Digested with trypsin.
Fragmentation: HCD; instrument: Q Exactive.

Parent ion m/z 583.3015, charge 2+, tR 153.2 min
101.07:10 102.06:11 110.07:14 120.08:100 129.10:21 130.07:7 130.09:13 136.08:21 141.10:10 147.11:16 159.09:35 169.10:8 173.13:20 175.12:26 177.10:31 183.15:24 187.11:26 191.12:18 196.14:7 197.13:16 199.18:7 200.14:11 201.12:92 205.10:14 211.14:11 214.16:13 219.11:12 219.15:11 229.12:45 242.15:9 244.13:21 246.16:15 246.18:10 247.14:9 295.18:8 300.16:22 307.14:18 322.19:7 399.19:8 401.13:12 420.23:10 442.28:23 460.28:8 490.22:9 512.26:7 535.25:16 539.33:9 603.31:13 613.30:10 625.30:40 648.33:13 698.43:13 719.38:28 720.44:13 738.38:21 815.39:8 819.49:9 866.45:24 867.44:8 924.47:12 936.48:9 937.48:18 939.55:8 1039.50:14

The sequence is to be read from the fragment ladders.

The uncharged mass of the precursor at m/z 583.3015 (2+) is 1164.588 Da.

With water plus a proton (19.018) as the starting point, the y ladder from the C-terminus reads:
y1 147.11: +128.09 = K
y2 307.14: +160.03 = C(+57.02)
y3 420.23: +113.09 = L/I
y4 535.25: +115.02 = D
y5 648.33: +113.08 = L/I
y6 719.38: +71.05 = A
y7 866.45: +147.07 = F
y8 937.48: +71.03 = A
The gap from the last y ion to the whole peptide (MH+) is 228.12, which corresponds to a gap consistent with D + L/I, or E + V

b ions in order from the N-terminus, measured from a proton (1.007):
b2 229.12: +228.11 = a gap consistent with D + L/I, or E + V, or M + P
b3 300.16: +71.04 = A

So far the sequence reads <gap 228.11>AFALDLC(+57.02)K, with masses in place of the unread parts. Any L could be I.

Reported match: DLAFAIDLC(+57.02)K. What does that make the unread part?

The gap of 228.11 is DL, calculated 228.111.
Whole peptide: calculated 1164.585 Da, measured 1164.588.

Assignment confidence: almost certain
Peak annotations:
147.11 y1
307.14 y2
420.23 y3
535.25 y4
648.33 y5
719.38 y6
866.45 y7
937.48 y8
229.12 b2
300.16 b3
129.10 y1-H2O
130.09 y1-NH3
201.12 a2
120.08 F immonium